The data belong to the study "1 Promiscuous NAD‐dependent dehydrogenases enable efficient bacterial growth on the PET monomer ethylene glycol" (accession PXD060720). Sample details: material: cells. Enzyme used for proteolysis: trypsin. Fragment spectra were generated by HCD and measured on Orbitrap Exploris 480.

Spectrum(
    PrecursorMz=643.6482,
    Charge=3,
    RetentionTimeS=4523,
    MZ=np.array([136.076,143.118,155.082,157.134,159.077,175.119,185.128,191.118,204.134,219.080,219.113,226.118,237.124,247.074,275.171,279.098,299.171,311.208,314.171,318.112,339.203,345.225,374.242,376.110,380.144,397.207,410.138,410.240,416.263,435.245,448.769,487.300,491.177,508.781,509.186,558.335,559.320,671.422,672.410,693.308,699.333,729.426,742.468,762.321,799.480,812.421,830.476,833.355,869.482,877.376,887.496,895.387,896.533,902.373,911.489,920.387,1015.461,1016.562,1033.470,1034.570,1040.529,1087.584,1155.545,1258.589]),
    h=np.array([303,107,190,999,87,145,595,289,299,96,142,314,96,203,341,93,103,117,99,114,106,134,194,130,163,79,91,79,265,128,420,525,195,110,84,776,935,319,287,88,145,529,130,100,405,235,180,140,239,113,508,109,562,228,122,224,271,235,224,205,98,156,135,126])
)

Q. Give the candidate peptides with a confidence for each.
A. ALETYDMAFGTGLGQVAGK [very likely]

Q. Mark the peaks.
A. [(136.076, "immonium Y"), (157.134, "a2"), (159.077, "GT internal"), (185.128, "b2"), (191.118, "AF-CO internal"), (204.134, "y2"), (219.080, "DM-CO internal"), (219.113, "AF internal"), (247.074, "DM internal"), (275.171, "y3"), (279.098, "YD internal"), (299.171, "LGQ internal"), (314.171, "b3"), (318.112, "DMA internal"), (374.242, "y4"), (380.144, "TYD internal"), (397.207, "b4-H2O"), (410.138, "YDM internal"), (435.245, "y10-H2O 2+"), (508.781, "y11-H2O 2+"), (509.186, "ETYD internal"), (559.320, "y6"), (672.410, "y7"), (693.308, "b6"), (729.426, "y8"), (830.476, "y9"), (869.482, "y10-H2O"), (877.376, "b8-H2O"), (887.496, "y10"), (895.387, "b8"), (1016.562, "y11-H2O"), (1034.570, "y11"), (1087.584, "y12-H2O")]

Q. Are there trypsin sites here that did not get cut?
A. Count: 0.

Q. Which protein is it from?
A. L-aspartate--glyoxylate aminotransferase (bhcA, A1B8Z3), residues 320 to 338.

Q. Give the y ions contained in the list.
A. y2, y3, y4, y6, y7, y8, y9, y10 and y11.